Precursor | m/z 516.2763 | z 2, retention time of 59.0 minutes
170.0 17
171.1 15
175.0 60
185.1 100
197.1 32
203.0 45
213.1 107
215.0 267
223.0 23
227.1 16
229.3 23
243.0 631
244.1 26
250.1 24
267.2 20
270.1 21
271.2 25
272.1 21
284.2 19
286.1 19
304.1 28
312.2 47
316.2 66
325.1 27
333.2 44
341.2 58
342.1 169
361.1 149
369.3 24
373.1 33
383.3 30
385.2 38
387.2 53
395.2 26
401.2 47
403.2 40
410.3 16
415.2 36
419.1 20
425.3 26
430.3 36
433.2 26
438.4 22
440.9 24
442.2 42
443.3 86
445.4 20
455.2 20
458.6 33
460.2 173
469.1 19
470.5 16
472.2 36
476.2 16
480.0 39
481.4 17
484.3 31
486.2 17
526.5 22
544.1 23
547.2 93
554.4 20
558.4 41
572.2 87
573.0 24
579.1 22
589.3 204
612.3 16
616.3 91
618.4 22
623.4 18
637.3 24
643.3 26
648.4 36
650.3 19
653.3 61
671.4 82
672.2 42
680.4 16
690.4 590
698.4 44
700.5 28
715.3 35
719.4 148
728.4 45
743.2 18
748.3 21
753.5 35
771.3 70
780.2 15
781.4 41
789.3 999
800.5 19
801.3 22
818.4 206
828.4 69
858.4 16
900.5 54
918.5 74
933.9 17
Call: IEVTEVGER
Match confidence: very high, 99%
Molecular formula: C43H74N12O17 | Mass error: +8.3 ppm | Bond coverage: 8 of 8 | Stretches of unproven order: none
Peak annotations:
175.0: y1
215.0: a2
243.0: b2
304.1: y2
342.1: b3
361.1: y3
425.3: b4-H2O
442.2: y4-H2O
443.3: b4
460.2: y4
572.2: b5
573.0: b5 isotope
589.3: y5
653.3: b6-H2O
671.4: b6
690.4: y6
728.4: b7
771.3: y7-H2O
789.3: y7
918.5: y8

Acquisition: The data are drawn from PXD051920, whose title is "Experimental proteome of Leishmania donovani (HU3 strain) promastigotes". The sample was sourced from Leishmania donovani. Mid-log promastigotes lysed in SDS/urea buffer; S-Trap trypsin digestion or short-run SDS-PAGE in-gel digestion with trypsin or chymotrypsin; C18 desalting; nanoLC (180 min gradient, C18) on LTQ-Orbitrap Velos Pro, top-20 DDA with dynamic exclusion. Digestion of the proteins employed trypsin. The data come from LTQ Orbitrap Velos. Fragment m/z values are accurate only to about 0.5.